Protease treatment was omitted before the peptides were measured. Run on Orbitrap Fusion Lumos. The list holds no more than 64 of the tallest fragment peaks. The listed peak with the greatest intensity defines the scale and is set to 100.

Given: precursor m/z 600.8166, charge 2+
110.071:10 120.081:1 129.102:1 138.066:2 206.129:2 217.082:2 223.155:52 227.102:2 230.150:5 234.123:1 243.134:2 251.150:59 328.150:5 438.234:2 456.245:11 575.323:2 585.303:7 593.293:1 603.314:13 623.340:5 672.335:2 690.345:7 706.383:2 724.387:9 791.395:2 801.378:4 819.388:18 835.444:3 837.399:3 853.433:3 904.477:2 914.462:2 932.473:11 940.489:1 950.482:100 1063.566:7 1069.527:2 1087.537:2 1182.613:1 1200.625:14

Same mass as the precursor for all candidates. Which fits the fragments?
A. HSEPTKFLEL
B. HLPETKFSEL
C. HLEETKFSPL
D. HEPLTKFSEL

Choice B (HLPETKFSEL).

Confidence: 0.99
Identified fragments: {"immonium H": 110.071, "immonium F": 120.081, "internal SE": 217.082, "a2": 223.155, "internal PE": 227.102, "internal TK": 230.150, "y2-H2O": 243.134, "b2": 251.150, "internal PET": 328.150, "internal PETK": 456.245, "internal PETKF": 603.314, "y5": 623.340, "internal PETKFS": 690.345, "b6": 706.383, "y6": 724.387, "b7-H2O": 835.444, "y7": 853.433, "y8-H2O": 932.473, "b8": 940.489, "y8": 950.482, "y9": 1063.566, "b9": 1069.527, "parent": 1200.625}